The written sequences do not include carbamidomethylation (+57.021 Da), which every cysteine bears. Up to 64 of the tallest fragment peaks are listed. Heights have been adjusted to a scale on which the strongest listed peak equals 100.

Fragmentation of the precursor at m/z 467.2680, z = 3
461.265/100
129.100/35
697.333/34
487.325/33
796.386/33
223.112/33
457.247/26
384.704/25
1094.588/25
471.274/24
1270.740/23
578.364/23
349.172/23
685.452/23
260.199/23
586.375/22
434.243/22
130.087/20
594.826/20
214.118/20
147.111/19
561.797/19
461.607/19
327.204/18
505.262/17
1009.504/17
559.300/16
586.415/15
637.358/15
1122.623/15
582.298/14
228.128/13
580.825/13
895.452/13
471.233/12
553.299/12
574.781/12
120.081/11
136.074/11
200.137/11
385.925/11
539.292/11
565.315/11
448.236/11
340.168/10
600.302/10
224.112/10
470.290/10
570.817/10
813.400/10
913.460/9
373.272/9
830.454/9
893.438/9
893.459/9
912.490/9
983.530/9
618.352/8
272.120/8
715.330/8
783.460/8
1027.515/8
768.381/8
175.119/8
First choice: EDARKDVVNILK
Confidence: firm, 99%
Modifications: none
Error: -0.6 ppm
Share of listed intensity explained: 54%
Bonds covered: 8 of 11
Precursor neutral mass: 1398.782 Da
Fragment ions: 461.265 p-H2O+++; 129.100 y1-H2O; 697.333 b6-H2O; 487.325 y4; 796.386 b7-H2O; 457.247 b8++; 1270.740 y11; 578.364 y10++; 349.172 b6-H2O++; 685.452 y6; 260.199 y2; 130.087 y1-NH3; 214.118 internal VN; 147.111 y1; 561.797 b10-H2O++; 505.262 b9-H2O++; 1009.504 b9-H2O; 582.298 b5-H2O; 895.452 b8-H2O; 448.236 b8-H2O++; 600.302 b5; 470.290 y4-NH3; 913.460 b8; 373.272 y3; 618.352 b11-H2O++; 715.330 b6; 783.460 y7-NH3; 1027.515 b9

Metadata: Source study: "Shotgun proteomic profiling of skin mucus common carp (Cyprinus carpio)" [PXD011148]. Source organism: Cyprinus carpio. The sample: material: skin mucus; treatment: non-exposed control; group: non-exposed control. The proteins had been digested by trypsin. Spectra were acquired on TripleTOF 5600.